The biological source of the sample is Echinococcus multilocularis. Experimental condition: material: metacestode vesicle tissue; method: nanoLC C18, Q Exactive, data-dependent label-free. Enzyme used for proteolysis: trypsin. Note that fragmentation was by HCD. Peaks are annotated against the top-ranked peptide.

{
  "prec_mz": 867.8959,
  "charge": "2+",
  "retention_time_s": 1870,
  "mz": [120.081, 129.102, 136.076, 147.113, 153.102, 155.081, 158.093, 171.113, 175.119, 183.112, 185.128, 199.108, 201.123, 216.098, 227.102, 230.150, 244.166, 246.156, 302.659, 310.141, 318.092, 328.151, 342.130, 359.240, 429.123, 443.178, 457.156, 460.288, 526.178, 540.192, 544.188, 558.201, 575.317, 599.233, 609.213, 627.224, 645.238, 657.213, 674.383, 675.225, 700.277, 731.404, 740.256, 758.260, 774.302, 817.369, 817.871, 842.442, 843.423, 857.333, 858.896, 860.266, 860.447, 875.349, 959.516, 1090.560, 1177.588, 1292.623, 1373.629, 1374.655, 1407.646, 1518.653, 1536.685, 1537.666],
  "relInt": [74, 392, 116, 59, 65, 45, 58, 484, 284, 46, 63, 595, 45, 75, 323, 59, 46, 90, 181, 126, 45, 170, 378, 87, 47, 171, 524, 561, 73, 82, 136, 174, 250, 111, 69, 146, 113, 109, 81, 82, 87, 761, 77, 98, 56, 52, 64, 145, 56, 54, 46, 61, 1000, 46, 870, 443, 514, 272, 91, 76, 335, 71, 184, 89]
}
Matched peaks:
y8+	860.45
y9+	959.52
y7+	731.40
b2+	199.11
y4+	460.29
int(PEDD)	457.16
y11+	1177.59
a2+	171.11
y10+	1090.56
int(PED)	342.13
y13+	1407.65
int(PE)	227.10
y1+	175.12
y12+	1292.62
y5+	575.32
y14+	1536.69
b5+	558.20
b4+	443.18
b3+	328.15
b6-H2O+	627.22
y8-H2O+	842.44
int(PEDDS)	544.19
b3-H2O+	310.14
b6+	645.24
b7-H2O+	758.26
y2+	246.16
y3+	359.24
int(PEDDSM)	675.23
b5-H2O+	540.19
y6+	674.38
y15++ iso1	817.87
int(LA)	185.13
y1-NH3+	158.09
y8-NH3+	843.42
b8-H2O+	857.33
y15++	817.37
prec-H2O++	858.90
b8+	875.35
int(DDS)	318.09
Candidate: TPEDDSMVEGVDTLAR, confident
Mods: none
Matched intensity: 82%
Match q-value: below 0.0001
Protein's organism: Echinococcus multilocularis
Neutral mass: 1733.777 Da
Residues the ladder does not order: none